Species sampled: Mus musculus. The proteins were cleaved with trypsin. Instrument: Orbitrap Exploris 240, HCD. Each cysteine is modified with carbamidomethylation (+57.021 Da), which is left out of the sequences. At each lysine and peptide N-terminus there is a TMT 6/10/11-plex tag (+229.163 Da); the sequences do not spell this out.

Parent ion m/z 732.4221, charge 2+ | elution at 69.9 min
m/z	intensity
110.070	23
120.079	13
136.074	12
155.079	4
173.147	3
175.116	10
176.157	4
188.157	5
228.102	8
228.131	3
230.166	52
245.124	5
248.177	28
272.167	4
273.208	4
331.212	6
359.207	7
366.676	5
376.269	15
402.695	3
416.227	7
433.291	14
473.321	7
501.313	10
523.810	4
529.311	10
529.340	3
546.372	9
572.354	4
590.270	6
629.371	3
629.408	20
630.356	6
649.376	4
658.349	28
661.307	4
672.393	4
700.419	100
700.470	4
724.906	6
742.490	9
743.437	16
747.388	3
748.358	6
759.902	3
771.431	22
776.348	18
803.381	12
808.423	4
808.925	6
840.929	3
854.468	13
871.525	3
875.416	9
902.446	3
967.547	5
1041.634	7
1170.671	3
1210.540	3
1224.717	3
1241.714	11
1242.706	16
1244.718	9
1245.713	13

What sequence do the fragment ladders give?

The precursor m/z of 732.4221 at charge 2+ translates to a neutral mass of 1462.830 Da.

y ladder, read from the C-terminal end, beginning with water plus a proton (19.018):
y1 376.269: +357.251 = K(+229.16)
y2 433.291: +57.022 = G
y3 546.372: +113.081 = L/I
From the last y ion up to MH+: 917.46 = a gap, left open

b-ion ladder, read starting at the N-terminus, from a single proton (1.007):
b1 359.207: +358.200 = E with the terminal +229.16
b2 416.227: +57.020 = G
b3 529.311: +113.084 = L/I
b4 658.349: +129.038 = E
b5 771.431: +113.082 = L/I

Between the cleavages of b 771.431 and y 546.372, by the precursor mass: 147.04 = M(+15.99)

Sequence matched: EGLEIM(+15.99)IGK (theoretical mass 1462.847 Da). Note that the steps do not separate L from I.

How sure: 99%
Ions assigned:
| m/z | ion |
|---|---|
| 230.17 | intact tag |
| 331.21 | a(1) |
| 359.21 | b(1) |
| 376.27 | y(1) |
| 416.23 | b(2) |
| 433.29 | y(2) |
| 501.31 | a(3) |
| 529.31 | b(3) |
| 529.34 | y(3)-NH3 |
| 546.37 | y(3) |
| 629.41 | y(4)-CH4SO |
| 630.36 | a(4) |
| 658.35 | b(4) |
| 700.42 | prec-CH4SO(2+) |
| 742.49 | y(5)-CH4SO |
| 743.44 | a(5) |
| 771.43 | b(5) |
| 854.47 | b(6)-CH4SO |
| 871.53 | y(6)-CH4SO |
| 967.55 | b(7)-CH4SO |
| 1041.63 | y(8)-CH4SO |